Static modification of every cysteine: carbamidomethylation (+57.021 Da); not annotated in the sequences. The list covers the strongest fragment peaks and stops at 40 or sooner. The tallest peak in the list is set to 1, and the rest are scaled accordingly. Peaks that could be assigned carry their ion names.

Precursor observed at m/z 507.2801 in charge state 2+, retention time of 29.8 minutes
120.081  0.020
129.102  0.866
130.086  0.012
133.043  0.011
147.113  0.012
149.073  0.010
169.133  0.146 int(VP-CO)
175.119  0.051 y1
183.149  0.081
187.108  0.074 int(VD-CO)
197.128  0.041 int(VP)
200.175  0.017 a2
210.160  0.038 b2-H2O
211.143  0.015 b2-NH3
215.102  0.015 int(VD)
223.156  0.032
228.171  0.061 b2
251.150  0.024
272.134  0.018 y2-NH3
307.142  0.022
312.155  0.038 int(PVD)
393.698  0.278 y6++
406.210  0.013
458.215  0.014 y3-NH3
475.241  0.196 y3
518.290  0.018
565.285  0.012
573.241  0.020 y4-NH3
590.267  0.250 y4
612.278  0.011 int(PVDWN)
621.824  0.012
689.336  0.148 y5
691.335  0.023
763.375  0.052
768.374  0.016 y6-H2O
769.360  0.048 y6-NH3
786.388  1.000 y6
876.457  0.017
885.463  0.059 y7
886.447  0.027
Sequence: KVPVDWNR [confident, 99%]
Elemental formula: C46H72N14O12 | Precursor error: +0.2 ppm | Bond coverage: 6 of 7 | Source protein: Plastin-2 (LCP1, P13796) | Organism: Homo sapiens | Observed mass: 1012.546 Da | Order taken from the database: W6-N7

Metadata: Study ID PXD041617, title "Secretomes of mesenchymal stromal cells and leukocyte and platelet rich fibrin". The analysed material came from Homo sapiens. Experimental condition: material: L-PRF conditioned medium; extract: conditioned medium, 3 kDa ultrafiltration. The proteins underwent trypsin digestion. Acquired on LTQ Orbitrap Elite with HCD.